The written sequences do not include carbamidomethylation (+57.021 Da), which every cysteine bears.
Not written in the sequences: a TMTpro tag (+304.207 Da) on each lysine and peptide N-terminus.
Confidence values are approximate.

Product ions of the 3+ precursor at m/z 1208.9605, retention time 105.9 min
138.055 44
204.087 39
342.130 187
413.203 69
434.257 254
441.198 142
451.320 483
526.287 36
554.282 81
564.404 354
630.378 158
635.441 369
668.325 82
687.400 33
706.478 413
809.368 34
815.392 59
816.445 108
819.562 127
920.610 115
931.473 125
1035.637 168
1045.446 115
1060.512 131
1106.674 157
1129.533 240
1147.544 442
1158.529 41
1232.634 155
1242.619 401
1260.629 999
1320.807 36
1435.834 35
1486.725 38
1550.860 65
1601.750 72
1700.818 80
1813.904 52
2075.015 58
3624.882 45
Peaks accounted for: b9 at 1260.63 | y1 at 451.32 | b8 at 1147.54 | y4 at 706.48 | b9-18 at 1242.62 | y3 at 635.44 | y2 at 564.40 | b1 at 434.26 | b8-18 at 1129.53 | int. PED at 342.13 | y7 at 1035.64 | b3 at 630.38 | y8 at 1106.67 | a9 at 1232.63 | int. PEDV at 441.20 | b7 at 1060.51 | y5 at 819.56 | b6 at 931.47 | y6 at 920.61 | b5 at 816.45 | int. PEDVLN at 668.33 | int. PEDVL at 554.28 | b13 at 1700.82 | b12 at 1601.75 | y12 at 1550.86 | b16 at 2075.02 | b14 at 1813.90 | precursor at 3624.88 | b11 at 1486.73 | y10 at 1320.81 | y11 at 1435.83 | b4 at 687.40
Best match: EPVGEDESIPEDVLNFDDLTADTLAALK, very strong, 99%
Modifications: only the fixed ones | Molecular formula: C147[13C]14H256N32[15N]4O57 | Precursor error: +0.2 ppm | Neutral mass: 3623.860 Da | Residues the ladder does not order: P2-V3, P10-E11, N15-F16, L19-T20

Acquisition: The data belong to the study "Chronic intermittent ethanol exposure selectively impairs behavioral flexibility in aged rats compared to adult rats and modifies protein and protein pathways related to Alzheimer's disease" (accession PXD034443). Species sampled: Rattus norvegicus. The sample: material: hippocampus; time: aged (70 weeks old at start); tmt mix: ethanol gavage and water gavage rats; fraction: 16. Proteins were digested with trypsin. Source instrument: Q Exactive HF.